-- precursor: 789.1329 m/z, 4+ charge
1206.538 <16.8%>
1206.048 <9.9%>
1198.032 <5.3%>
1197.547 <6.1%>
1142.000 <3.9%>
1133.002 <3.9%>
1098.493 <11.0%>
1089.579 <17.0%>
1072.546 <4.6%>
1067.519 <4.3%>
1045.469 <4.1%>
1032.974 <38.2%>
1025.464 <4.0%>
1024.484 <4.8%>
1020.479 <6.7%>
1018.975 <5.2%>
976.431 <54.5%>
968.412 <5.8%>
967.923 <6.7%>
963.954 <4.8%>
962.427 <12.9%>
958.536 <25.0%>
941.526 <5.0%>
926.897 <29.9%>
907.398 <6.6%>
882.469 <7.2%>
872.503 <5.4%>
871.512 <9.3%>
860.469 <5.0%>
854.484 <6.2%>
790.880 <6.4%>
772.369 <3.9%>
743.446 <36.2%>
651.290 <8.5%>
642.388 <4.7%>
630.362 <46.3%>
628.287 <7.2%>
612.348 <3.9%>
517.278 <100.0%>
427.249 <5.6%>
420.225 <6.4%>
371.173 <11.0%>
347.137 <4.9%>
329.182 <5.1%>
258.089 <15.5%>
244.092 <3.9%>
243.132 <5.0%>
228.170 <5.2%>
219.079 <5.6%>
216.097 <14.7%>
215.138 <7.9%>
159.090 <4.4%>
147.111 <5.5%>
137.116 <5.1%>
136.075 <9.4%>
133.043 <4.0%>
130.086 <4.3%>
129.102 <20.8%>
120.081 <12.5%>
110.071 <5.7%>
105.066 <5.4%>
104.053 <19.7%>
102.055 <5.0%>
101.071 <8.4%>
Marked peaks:
147.11	y1
420.23	y3
517.28	y4
630.36	y5
743.45	y6
871.51	y7
958.54	y8
1089.58	y9
1067.52	y18++
228.17	b2
907.40	b7
1020.48	b8
926.90	b15++
976.43	b16++
651.29	b16+++
1032.97	b17++
1098.49	b18++
1142.00	b19++
1206.05	b20++
129.10	y1-H2O
130.09	y1-NH3
854.48	y7-NH3
1072.55	y9-NH3
967.92	b16-NH3++
1133.00	b19-H2O++
216.10	internal SQ
219.08	internal MS
244.09	internal EN
258.09	internal PC[Carbamidomethyl]
329.18	internal SQI
347.14	internal MSQ
371.17	internal LPC[Carbamidomethyl]
101.07	imm Q
102.06	imm E
104.05	imm M
120.08	imm F
133.04	imm C(cam)
Hits: {"VKEFC[Carbamidomethyl]ENLSADC[Carbamidomethyl]RENVIMSQILPC[Carbamidomethyl]IK": "99%"}
Modified residues: carbamidomethylation on C5, carbamidomethylation on C12 and carbamidomethylation on C24
Elemental formula: C133H221N37O43S4
Mass error: -3.2 ppm
Explained intensity: 78%
Backbone bonds with an ion: 13 of 25
Source protein: Serine/threonine-protein phosphatase 2A 65 kDa regulatory subunit A alpha isoform (PPP2R1A, P30153)
Protein's organism: Homo sapiens

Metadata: The sample was obtained from Homo sapiens. The protease here was trypsin. Peptide fragmentation: HCD.